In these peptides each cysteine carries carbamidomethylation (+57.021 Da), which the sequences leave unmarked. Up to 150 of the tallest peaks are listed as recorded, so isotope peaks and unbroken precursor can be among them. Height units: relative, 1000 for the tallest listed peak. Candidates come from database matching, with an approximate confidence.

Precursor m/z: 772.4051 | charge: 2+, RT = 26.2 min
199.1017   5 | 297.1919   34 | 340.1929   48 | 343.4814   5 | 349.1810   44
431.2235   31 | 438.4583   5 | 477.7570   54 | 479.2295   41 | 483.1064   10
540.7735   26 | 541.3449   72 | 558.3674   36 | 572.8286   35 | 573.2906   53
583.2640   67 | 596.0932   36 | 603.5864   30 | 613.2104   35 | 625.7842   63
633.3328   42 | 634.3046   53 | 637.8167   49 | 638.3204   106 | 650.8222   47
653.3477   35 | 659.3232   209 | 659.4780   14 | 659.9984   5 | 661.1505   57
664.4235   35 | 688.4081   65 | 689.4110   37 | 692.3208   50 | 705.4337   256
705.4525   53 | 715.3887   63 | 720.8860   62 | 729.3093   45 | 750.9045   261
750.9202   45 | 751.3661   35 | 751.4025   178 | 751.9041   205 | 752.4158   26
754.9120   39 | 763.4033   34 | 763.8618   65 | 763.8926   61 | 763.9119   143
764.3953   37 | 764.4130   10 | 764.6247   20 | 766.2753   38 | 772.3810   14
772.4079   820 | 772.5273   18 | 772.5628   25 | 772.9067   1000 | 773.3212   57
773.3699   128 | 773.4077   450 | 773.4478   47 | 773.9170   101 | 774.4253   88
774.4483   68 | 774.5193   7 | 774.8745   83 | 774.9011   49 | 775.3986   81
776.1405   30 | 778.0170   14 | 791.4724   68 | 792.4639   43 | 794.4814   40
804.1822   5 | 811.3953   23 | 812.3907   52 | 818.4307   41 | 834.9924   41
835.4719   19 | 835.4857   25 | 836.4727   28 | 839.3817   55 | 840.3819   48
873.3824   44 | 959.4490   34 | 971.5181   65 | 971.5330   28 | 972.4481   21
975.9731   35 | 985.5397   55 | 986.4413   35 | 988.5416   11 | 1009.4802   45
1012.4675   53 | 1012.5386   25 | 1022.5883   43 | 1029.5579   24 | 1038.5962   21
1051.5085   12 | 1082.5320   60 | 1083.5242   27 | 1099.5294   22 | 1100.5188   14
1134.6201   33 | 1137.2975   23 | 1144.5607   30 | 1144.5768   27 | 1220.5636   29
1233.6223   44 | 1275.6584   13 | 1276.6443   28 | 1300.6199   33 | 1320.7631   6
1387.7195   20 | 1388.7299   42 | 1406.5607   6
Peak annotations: none
Peptide: none found
Neutral mass: 1542.796 Da

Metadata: Sample details: organism: Macaca fascicularis; material: sperm. Cleavage enzyme: trypsin. For these measurements the instrument was timsTOF Pro.